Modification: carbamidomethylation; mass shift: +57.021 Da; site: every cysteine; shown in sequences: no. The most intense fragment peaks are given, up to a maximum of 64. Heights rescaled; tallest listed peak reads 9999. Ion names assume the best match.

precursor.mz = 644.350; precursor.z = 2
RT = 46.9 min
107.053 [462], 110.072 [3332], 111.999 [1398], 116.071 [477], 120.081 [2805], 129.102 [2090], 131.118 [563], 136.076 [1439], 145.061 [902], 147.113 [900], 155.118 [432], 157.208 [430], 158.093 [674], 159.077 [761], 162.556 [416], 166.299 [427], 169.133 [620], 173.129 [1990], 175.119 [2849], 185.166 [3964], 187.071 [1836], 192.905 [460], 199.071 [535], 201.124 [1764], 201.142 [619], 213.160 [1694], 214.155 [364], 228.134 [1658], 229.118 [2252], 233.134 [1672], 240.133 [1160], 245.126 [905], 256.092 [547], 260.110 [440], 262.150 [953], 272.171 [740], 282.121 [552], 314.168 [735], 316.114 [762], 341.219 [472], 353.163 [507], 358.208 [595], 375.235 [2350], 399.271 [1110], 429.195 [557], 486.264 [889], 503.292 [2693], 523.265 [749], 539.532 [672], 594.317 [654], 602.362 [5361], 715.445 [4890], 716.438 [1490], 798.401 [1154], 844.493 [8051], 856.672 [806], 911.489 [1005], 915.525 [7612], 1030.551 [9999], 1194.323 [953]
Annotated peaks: y1 = 175.119 | y2 = 262.150 | y3 = 375.235 | y4 = 503.292 | y5 = 602.362 | y6 = 715.445 | y7 = 844.493 | y8 = 915.525 | y9 = 1030.551 | b2 = 145.061 | y1-17 = 158.093 | y2-17 = 245.126 | y3-17 = 358.208 | y4-17 = 486.264 | b3-18 = 240.133 | int. DA-28 = 159.077 | int. SI-28 = 173.129 | int. LV-28 = 185.166 | int. DA = 187.071 | int. SI = 201.124 | int. LV = 213.160 | int. VQ = 228.134 | int. ID = 229.118 | int. AEL = 314.168 | int. DAE = 316.114 | int. LVQ = 341.219 | int. IDAE = 429.195
Likeliest peptide: GSIDAELVQISR (0.99)
Elemental formula: C54H94N16O20; Monoisotopic mass: 1286.6830 Da; Explained intensity: 69%; Backbone bonds with an ion: 10 of 11; From protein: Trypsin domain/PDZ (htrA-1, S5ZVP4); Position in protein: 299-310

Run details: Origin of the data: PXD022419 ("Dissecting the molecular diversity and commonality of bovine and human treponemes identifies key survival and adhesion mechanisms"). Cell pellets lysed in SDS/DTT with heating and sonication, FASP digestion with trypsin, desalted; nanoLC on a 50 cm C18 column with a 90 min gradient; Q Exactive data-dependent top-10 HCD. Digested with trypsin. Mass spectrometer: Q Exactive.